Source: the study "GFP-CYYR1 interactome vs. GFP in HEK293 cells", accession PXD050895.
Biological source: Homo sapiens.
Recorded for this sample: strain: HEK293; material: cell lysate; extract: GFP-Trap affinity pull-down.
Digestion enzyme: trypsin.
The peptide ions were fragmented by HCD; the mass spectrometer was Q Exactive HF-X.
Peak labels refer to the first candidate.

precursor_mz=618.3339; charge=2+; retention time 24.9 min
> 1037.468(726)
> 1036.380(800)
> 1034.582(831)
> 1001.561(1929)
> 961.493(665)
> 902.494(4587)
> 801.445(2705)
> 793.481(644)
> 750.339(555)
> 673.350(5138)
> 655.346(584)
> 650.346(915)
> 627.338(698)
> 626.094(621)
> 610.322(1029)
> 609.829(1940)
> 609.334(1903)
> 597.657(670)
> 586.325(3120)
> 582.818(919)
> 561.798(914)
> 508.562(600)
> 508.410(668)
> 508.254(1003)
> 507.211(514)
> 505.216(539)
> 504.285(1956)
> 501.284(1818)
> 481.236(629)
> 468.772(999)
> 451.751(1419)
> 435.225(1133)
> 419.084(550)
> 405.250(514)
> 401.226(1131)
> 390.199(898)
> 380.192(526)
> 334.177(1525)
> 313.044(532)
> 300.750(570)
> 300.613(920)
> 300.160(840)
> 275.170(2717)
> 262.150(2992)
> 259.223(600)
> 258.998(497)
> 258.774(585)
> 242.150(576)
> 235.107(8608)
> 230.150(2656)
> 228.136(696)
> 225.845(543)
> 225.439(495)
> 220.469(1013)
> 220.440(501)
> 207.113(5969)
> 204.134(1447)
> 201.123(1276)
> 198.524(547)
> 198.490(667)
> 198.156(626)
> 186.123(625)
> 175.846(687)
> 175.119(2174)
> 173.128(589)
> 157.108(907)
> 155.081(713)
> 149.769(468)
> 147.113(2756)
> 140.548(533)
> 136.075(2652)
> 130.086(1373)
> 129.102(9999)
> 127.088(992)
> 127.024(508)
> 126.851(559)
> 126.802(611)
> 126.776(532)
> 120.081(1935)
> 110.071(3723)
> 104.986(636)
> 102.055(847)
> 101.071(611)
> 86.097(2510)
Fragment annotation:
| m/z | ion |
|---|---|
| 129.10 | y1-H2O |
| 235.11 | b2 |
| 207.11 | a2 |
| 673.35 | y7 |
| 902.49 | y9 |
| 586.33 | y6 |
| 147.11 | y1 |
| 275.17 | y3 |
| 801.45 | y8 |
| 230.15 | TK internal |
| 136.08 | Imm-Y |
| 609.83 | precursor-NH3++ |
| 1001.56 | y10 |
| 609.33 | precursor-H2O++ |
| 501.28 | y10++ |
| 334.18 | b3 |
| 204.13 | y2 |
| 451.75 | y9++ |
| 130.09 | y1-NH3 |
| 201.12 | VT internal |
| 435.23 | b4 |
| 401.23 | y8++ |
| 508.25 | b10-NH3++ |
| 582.82 | y11++ |
| 650.35 | b6 |
| 390.20 | y4 |
| 961.49 | b9 |
| 186.12 | y2-H2O |
| 173.13 | VT-CO internal |
| 655.35 | y7-H2O |
Likeliest peptide: AYVTKSPVDAGK
How sure: high, 99%
Elemental formula: C55H90N14O18 | Calculated monoisotopic mass: 1234.6558 Da | Backbone bonds with an ion: 10 of 11 | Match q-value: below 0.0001